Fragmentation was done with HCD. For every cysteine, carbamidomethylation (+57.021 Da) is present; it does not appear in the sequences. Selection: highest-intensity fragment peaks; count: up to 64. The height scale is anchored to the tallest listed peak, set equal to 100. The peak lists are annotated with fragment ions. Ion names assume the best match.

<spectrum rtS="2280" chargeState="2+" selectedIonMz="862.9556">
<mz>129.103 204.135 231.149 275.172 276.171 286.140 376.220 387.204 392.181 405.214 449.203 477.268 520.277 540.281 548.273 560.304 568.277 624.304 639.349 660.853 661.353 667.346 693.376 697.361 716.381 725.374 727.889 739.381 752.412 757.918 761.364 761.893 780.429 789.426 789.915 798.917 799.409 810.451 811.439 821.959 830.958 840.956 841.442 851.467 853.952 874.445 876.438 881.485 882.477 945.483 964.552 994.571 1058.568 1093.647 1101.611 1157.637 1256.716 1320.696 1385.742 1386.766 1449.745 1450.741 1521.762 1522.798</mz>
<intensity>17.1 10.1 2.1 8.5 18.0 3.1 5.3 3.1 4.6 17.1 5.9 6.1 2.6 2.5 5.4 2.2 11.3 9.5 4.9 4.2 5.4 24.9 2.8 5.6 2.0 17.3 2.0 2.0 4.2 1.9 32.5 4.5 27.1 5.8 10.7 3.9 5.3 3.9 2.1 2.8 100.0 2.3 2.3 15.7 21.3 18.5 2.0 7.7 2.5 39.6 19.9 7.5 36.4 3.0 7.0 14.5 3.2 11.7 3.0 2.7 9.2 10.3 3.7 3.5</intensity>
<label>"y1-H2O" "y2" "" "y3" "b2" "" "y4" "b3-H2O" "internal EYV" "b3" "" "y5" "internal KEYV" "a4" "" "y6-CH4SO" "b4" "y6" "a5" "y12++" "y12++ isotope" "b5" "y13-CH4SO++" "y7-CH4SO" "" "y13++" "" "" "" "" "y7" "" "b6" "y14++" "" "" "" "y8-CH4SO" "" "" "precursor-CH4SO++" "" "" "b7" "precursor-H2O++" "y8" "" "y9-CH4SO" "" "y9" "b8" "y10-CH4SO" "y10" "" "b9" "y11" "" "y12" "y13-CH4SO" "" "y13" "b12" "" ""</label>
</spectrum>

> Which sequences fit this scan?
- FKEYVIALHM(ox)TTAGK - confident

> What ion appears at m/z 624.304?
m/z 624.304 is identified as y6, representing the last 6 residues (MTTAGK), charge 1+.

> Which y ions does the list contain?
y2, y3, y4, y5, y6, y7, y8, y9, y10, y11, y12, y13 and y14.